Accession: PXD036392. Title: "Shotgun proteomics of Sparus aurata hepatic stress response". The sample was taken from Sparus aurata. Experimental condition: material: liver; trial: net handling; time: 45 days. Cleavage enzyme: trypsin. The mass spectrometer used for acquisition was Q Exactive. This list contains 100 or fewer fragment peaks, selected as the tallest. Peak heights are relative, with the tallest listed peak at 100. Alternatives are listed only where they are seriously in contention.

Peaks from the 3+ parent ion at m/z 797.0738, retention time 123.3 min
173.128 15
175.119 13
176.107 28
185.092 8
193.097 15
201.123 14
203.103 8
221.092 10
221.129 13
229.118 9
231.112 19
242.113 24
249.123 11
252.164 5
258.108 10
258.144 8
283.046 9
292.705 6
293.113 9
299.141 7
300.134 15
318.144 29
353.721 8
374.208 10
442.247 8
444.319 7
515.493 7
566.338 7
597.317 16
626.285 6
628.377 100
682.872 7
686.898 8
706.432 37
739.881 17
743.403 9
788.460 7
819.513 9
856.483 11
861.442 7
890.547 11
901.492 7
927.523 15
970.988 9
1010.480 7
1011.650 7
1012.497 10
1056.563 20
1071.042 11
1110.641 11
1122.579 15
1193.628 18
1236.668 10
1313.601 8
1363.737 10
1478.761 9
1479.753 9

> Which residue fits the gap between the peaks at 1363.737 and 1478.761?
With a residue mass of 115.027, asparagine (N) with deamidation matches the gap of 115.024.

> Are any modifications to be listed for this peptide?
Yes. The peptide carries the following: deamidation on N9.

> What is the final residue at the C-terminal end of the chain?
Residue: arginine (R).

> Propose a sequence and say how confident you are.
#1 FTSLGYELN[Deamidated]GIHEALDPVSAVR (confidence 98%)

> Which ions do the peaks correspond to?
628.377 y6, 318.144 b3-H2O, 1056.563 y10, 231.112 b2-H2O, 1193.628 y11, 739.881 y14(2+), 597.317 y11(2+), 193.097 internal-GY-CO, 173.128 internal-SL-CO, 927.523 y9, 201.123 internal-SL, 221.129 a2, 175.119 y1, 856.483 y8, 1071.042 y20(2+), 249.123 b2, 221.092 internal-GY, 1363.737 y13, 229.118 internal-LN[Deamidated], 743.403 y7, 293.113 internal-YE, 1479.753 y14 M+1, 970.988 y18(2+), 1478.761 y14, 258.144 internal-SLG

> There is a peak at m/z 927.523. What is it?
The ion observed at m/z 927.523 is y9. It represents the last 9 residues (ALDPVSAVR), charge 1+.

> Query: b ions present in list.
b2.

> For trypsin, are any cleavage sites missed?
No.

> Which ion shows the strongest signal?
m/z 628.377, ion y6, the last 6 residues (PVSAVR), charge 1+.